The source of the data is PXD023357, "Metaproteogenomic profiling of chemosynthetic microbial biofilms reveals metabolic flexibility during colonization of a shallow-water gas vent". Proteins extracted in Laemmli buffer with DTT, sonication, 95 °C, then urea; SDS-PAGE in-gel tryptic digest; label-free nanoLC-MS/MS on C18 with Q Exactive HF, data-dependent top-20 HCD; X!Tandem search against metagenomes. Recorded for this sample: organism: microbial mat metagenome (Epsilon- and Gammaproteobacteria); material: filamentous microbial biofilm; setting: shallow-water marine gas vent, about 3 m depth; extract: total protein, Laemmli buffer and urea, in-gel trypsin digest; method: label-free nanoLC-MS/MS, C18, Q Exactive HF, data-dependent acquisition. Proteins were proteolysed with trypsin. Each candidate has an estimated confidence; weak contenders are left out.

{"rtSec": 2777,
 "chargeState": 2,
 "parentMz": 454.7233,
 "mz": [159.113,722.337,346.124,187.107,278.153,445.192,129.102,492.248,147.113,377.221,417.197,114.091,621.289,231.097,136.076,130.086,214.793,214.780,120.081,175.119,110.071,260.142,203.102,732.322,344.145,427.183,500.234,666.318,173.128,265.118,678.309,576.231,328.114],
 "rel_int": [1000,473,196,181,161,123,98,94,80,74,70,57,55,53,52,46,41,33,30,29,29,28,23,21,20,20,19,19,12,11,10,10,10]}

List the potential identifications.
SVTEDVMK (99%)

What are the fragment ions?
y1	147.11
y2	278.15
y3	377.22
y4	492.25
y5	621.29
y6	722.34
b2	187.11
b4	417.20
y1-H2O	129.10
y1-NH3	130.09
y2-H2O	260.14
a2	159.11
int(TE-CO)	203.10
int(TE)	231.10
int(TED-H2O)	328.11
int(EDV)	344.15
int(TED)	346.12
int(VTED)	445.19

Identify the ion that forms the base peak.
The identity of the m/z 159.113 peak is a2: the first 2 residues (SV), charge 1+, minus CO.

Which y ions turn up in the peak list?
y1, y2, y3, y4, y5 and y6.

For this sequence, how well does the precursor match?
The deviation from the calculated m/z of 454.7233 is 0.0 ppm.

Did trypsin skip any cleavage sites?
Missed cleavages: none.